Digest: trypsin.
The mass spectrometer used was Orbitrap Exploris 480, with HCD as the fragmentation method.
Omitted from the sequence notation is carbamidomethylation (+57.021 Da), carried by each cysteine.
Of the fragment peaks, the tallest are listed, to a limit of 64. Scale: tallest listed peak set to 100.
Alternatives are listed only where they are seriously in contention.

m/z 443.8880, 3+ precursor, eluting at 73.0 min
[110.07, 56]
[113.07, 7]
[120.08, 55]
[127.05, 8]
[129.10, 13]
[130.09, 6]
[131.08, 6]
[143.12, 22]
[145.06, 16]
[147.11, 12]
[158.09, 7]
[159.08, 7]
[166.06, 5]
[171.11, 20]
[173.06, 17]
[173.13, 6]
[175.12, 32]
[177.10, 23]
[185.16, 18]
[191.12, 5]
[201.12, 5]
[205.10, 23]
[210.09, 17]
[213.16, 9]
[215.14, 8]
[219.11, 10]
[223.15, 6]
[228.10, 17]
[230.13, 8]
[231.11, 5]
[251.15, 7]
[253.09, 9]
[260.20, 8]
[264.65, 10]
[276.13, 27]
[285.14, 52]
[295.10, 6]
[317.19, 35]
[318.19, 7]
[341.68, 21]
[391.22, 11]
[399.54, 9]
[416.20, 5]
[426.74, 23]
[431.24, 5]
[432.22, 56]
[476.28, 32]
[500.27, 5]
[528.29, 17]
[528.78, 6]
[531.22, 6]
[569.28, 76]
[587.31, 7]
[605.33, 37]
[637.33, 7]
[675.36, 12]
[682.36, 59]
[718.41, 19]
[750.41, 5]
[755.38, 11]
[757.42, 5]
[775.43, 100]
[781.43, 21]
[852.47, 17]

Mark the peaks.
110.07 is immonium H, 120.08 is immonium F, 131.08 is internal GT-CO, 143.12 is internal AV-CO, 145.06 is a2, 158.09 is y1-NH3, 159.08 is internal GT, 171.11 is internal AV, 173.06 is b2, 175.12 is y1, 177.10 is internal GF-CO, 185.16 is internal VI-CO, 191.12 is internal FA-CO, 205.10 is internal GF, 213.16 is internal VI, 219.11 is internal FA, 223.15 is internal IH-CO, 251.15 is internal IH, 253.09 is internal HD, 276.13 is y5-H2O(2+), 285.14 is y5(2+), 317.19 is y3, 341.68 is y6(2+), 391.22 is y7(2+), 426.74 is y8(2+), 432.22 is y4, 500.27 is y9(2+), 528.78 is y10(2+), 531.22 is b6-H2O, 569.28 is y5, 682.36 is y6, 781.43 is y7, 852.47 is y8

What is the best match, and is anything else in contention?
DGTGFAVIHDAAR (firm, 99%)

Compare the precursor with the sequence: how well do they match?
The error is -3.9 ppm, given a calculated m/z of 443.8897.

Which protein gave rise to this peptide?
Cyclin-dependent kinase 4 inhibitor C (Cdkn2c, Q60772), residues 67 to 79.

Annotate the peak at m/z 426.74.
The signal at m/z 426.74 is annotated y8(2+): the last 8 residues (AVIHDAAR), charge 2+.